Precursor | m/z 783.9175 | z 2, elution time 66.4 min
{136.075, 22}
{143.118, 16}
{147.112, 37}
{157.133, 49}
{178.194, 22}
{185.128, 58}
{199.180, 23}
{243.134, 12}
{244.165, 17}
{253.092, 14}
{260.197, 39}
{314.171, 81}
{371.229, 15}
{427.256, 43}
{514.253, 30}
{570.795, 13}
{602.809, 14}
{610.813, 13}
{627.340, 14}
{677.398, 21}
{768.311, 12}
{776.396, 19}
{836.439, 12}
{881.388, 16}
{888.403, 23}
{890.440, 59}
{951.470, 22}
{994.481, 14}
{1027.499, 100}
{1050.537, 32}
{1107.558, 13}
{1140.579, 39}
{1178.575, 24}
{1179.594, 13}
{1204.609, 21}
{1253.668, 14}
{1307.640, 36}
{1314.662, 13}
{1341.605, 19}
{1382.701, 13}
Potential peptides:
- ALELLHNC[Carbamidomethyl]VQELK | 99%
Modifications: carbamidomethylation on C8 | Formula: C68H115N19O21S | Calculated mass: 1565.8236 Da | Share of listed intensity explained: 70% | Backbone bonds with an ion: 10 of 12 | Protein's organism: Homo sapiens | Precursor neutral mass: 1565.820 Da | Order taken from the database: A1-L2, Q10-E11
Labelled peaks:
  147.112 y1
  157.133 a2
  185.128 b2
  243.134 internal LE
  260.197 y2
  314.171 b3
  371.229 y3-H2O
  427.256 b4
  514.253 y8^2
  570.795 y9^2
  627.340 y10^2
  677.398 b6
  776.396 y6
  890.440 y7
  951.470 b8
  1027.499 y8
  1050.537 b9
  1140.579 y9
  1253.668 y10
  1307.640 b11
  1382.701 y11

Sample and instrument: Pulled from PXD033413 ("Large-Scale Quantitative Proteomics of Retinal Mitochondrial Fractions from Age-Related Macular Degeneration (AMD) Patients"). The sample was sourced from Homo sapiens. Recorded for this sample: material: retinal pigment epithelium, organelle-enriched fraction; clinical group: early AMD (Minnesota Grading System stage 2). Digestion enzyme: trypsin. The instrument was Orbitrap Fusion Lumos.